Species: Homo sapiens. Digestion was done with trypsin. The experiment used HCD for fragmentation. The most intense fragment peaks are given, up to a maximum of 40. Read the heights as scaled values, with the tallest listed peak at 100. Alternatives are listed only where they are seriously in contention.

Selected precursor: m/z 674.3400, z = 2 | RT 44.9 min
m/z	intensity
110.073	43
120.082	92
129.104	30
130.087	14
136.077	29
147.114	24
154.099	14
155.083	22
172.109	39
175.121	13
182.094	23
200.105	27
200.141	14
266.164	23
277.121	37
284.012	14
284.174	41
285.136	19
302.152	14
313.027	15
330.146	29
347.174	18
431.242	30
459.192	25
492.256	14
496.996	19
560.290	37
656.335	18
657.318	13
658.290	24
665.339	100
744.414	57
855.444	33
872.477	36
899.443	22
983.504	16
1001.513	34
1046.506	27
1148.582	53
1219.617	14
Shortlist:
1. QAFEQALEFHK - 90%
Theoretical neutral mass: 1346.6619 Da
Matched intensity: 82%
Cleavages seen: 9 of 10
Species: Homo sapiens
Measured neutral mass: 1346.665 Da
Residues whose order the peaks leave open: A6-L7
Assignments: 110.07 [imm H], 120.08 [imm F], 129.10 [y1-H2O+], 130.09 [y1-NH3+], 147.11 [y1+], 172.11 [a2+], 182.09 [b2-H2O+], 200.11 [b2+], 266.16 [y2-H2O+], 277.12 [int. FE], 284.17 [y2+], 285.14 [int. FH], 330.15 [b3-NH3+], 347.17 [b3+], 431.24 [y3+], 459.19 [b4-NH3+], 492.26 [y8-H2O++], 560.29 [y4+], 658.29 [b6-NH3+], 665.34 [prec-H2O++], 744.41 [y6+], 855.44 [y7-NH3+], 872.48 [y7+], 983.50 [y8-H2O+], 1001.51 [y8+], 1046.51 [b9-H2O+], 1148.58 [y9+], 1219.62 [y10+]